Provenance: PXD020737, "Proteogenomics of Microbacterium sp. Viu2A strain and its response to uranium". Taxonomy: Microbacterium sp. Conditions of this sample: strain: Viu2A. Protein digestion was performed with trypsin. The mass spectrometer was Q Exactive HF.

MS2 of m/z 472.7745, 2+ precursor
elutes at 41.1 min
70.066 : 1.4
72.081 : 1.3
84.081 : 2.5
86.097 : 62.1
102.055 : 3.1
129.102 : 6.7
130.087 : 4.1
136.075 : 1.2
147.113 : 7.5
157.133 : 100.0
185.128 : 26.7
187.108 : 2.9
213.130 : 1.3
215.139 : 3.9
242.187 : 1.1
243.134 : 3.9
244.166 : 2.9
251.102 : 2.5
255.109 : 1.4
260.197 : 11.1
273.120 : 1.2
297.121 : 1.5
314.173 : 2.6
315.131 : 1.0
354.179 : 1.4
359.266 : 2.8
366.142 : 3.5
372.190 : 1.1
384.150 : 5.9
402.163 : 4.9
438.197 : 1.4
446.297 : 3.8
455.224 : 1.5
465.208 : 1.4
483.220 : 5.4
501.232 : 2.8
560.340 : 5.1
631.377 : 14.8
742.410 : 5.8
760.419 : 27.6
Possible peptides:
* ALEANSVLK	99%
Mods: none
Molecular formula: C41H73N11O14
Error: +0.6 ppm
Intensity explained: 91%
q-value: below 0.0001
Annotated peaks: 72.081 -> immonium V, 84.081 -> immonium K-17, 86.097 -> immonium L/I, 102.055 -> immonium E, 129.102 -> y1-18, 130.087 -> y1-17, 147.113 -> y1, 157.133 -> a2, 185.128 -> b2, 187.108 -> internal-SV, 215.139 -> y4-17^2+, 242.187 -> y2-18, 243.134 -> internal-LE, 255.109 -> internal-ANS-18, 260.197 -> y2, 273.120 -> internal-ANS, 297.121 -> internal-EAN-18, 314.173 -> b3, 315.131 -> internal-EAN, 359.266 -> y3, 372.190 -> internal-ANSV, 402.163 -> internal-EANS, 446.297 -> y4, 560.340 -> y5, 631.377 -> y6, 742.410 -> y7-18, 760.419 -> y7